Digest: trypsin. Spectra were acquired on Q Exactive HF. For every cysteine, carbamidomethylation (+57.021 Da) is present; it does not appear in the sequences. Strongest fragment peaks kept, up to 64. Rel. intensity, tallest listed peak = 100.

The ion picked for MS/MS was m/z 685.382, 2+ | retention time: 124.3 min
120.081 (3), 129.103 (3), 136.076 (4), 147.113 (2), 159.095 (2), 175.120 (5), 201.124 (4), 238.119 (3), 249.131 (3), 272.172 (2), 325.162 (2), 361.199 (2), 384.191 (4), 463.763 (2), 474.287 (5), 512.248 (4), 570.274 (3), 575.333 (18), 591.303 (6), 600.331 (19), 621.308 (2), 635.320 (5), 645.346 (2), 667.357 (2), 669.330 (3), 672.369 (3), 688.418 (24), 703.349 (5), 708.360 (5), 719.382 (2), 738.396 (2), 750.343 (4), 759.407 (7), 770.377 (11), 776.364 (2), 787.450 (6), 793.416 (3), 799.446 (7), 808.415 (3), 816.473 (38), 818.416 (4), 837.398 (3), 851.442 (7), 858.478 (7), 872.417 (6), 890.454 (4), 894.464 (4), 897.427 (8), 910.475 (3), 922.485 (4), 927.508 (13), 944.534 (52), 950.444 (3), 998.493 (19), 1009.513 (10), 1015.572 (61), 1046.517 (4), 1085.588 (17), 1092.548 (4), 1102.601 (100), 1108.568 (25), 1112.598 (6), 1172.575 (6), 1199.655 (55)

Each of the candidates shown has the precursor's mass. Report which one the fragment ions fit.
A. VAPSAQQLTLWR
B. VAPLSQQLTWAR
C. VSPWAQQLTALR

VAPSAQQLTLWR, listed as A. Tally of matched b and y ions: 11 for A, 4 for B and 3 for C.

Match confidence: 0.99
Annotated peaks: 175.120 y1; 361.199 y2; 474.287 y3; 575.333 y4; 688.418 y5; 816.473 y6; 944.534 y7; 1015.572 y8; 1102.601 y9; 1199.655 y10; 600.331 y10 2+; 799.446 y6-NH3; 927.508 y7-NH3; 463.763 y7-H2O 2+; 1085.588 y9-NH3; 384.191 internal-PSAQ; 512.248 internal-PSAQQ